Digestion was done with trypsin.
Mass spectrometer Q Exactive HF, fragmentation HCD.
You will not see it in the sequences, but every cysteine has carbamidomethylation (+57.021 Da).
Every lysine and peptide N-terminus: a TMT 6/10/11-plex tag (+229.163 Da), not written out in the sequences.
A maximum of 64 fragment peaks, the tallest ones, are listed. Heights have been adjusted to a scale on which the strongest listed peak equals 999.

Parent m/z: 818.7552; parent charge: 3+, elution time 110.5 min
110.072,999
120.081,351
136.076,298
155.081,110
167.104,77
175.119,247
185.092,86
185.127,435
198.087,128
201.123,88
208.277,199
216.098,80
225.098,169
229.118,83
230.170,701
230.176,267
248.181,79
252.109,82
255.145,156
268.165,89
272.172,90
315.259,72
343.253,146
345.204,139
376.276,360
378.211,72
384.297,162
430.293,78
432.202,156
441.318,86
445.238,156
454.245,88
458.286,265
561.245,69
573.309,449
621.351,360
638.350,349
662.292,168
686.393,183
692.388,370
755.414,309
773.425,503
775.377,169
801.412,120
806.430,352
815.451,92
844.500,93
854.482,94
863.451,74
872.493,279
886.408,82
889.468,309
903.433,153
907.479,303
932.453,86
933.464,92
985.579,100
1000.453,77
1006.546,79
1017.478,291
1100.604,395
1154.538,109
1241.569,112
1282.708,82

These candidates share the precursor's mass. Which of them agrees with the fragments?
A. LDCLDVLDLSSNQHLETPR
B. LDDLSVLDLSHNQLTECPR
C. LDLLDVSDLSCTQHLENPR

Select B (LDDLSVLDLSHNQLTECPR).

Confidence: 0.99
Labelled peaks: 175.119 is y(1), 272.172 is y(2), 432.202 is y(3), 561.245 is y(4), 662.292 is y(5), 775.377 is y(6), 903.433 is y(7), 1017.478 is y(8), 1154.538 is y(9), 1241.569 is y(10), 343.253 is b(1), 458.286 is b(2), 573.309 is b(3), 686.393 is b(4), 773.425 is b(5), 872.493 is b(6), 985.579 is b(7), 1100.604 is b(8), 255.145 is y(2)-NH3, 886.408 is y(7)-NH3, 1000.453 is y(8)-NH3, 755.414 is b(5)-H2O, 854.482 is b(6)-H2O, 1282.708 is b(10)-H2O, 315.259 is a(1), 844.500 is a(6), 201.123 is int. LS, 225.098 is int. SH, 229.118 is int. DL, 252.109 is int. HN, 110.072 is immonium H, 230.170 is cleaved tag